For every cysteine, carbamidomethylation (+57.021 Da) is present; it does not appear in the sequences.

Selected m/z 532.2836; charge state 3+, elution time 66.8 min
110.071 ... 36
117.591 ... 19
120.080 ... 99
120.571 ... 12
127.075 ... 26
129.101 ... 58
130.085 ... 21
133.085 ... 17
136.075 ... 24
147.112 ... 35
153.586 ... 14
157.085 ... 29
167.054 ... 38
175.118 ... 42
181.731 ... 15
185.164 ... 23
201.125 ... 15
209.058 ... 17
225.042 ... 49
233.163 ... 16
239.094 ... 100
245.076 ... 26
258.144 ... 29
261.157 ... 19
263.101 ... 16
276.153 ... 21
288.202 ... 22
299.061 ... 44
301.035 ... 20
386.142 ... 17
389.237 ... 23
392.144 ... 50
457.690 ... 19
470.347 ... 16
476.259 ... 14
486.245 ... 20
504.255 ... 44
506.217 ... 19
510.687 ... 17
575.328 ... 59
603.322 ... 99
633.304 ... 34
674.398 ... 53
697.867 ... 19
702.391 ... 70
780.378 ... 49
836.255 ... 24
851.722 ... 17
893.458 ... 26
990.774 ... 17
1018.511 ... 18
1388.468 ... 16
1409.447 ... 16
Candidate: RPYSVVLFDEIEK 0.99
Mods: none
Elemental formula: C74H115N17O22
Monoisotopic mass: 1593.8403 Da
Error: -7.1 ppm
Bond coverage: 8 of 12
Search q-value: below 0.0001
Protein: Negative regulator of genetic competence ClpC/MecB (clpC, A0A0K2GD33)
Residues: 606-618
Organism: Nitrospira moscoviensis
Interpreted peaks: 120.08 [imm. F]; 129.10 [y1-H2O+]; 130.09 [y1-NH3+]; 136.08 [imm. Y]; 147.11 [y1+]; 258.14 [y2-H2O+]; 276.15 [y2+]; 389.24 [y3+]; 392.14 [FDE internal]; 476.26 [a4+]; 486.25 [b4-H2O+]; 504.26 [b4+]; 575.33 [a5+]; 603.32 [b5+]; 633.30 [y5+]; 674.40 [a6+]; 702.39 [b6+]; 780.38 [y6+]; 893.46 [y7+]

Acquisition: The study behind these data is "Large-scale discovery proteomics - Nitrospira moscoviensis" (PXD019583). Biological source: Nitrospira moscoviensis. The sample was digested using trypsin. Run on Q Exactive.